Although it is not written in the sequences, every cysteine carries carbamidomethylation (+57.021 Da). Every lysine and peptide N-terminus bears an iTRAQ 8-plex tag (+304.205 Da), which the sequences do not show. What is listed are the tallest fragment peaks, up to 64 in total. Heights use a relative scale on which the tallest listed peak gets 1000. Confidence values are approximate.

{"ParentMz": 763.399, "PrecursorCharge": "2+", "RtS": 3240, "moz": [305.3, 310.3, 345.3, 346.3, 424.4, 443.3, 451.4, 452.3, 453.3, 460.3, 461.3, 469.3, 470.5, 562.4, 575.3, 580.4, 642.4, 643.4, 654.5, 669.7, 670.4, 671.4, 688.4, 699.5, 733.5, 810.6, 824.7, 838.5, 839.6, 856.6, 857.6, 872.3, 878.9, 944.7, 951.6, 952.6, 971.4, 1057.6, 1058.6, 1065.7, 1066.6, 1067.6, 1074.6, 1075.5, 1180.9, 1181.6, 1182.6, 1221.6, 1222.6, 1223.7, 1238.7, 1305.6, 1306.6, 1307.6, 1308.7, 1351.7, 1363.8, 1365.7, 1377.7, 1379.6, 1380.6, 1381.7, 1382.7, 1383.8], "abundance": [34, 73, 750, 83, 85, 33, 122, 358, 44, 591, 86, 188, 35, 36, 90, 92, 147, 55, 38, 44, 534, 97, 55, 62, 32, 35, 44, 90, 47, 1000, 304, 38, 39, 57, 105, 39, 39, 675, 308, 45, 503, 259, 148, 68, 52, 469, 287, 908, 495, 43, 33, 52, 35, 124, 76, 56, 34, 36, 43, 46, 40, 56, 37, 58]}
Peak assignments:
y(3) +GLR	345.3
y(4) +D	460.3
y(5) +D	575.3
y(6) +I	688.4
y(8) +PA	856.6
y(9) +W[Dioxidation]	1074.6
b(1) +F	452.3
b(2) +W[Dioxidation]	670.4
b(4) +PA	838.5
b(5) +I	951.6
b(6) +D	1066.6
b(7) +D	1181.6
b(8) +G	1238.7
b(9) +L	1351.7
y(4)-NH3	443.3
y(9)-NH3	1057.6
a(1)	424.4
a(2)	642.4
a(4)	810.6
b(1) 13C	453.3
y(4) 13C	461.3
y(8) 13C	857.6
b(5) 13C	952.6
y(9)-NH3 13C	1058.6
b(6) 13C	1067.6
y(9) 13C	1075.5
b(7) 13C	1182.6
Shortlist:
- FW[Dioxidation]PAIDDGLR, probability 0.90
Modified residues: dioxidation on W2
Calculated monoisotopic mass: 1524.7879 Da
Intensity explained: 68%
Protein: 5'-3' exonuclease PLD3 (Pld3, Q5FVH2)
Position in protein: 339-348
Neutral mass: 1524.783 Da

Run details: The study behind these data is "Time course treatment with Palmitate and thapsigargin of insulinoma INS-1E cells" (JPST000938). Biological source: Rattus rattus. Experimental condition: material: INS-1E insulinoma cells; strain: INS-1E. The protease here was trypsin. Peptides were fragmented with CID and the spectra were recorded on LTQ Orbitrap Velos. Fragment tolerance: 0.5 m/z.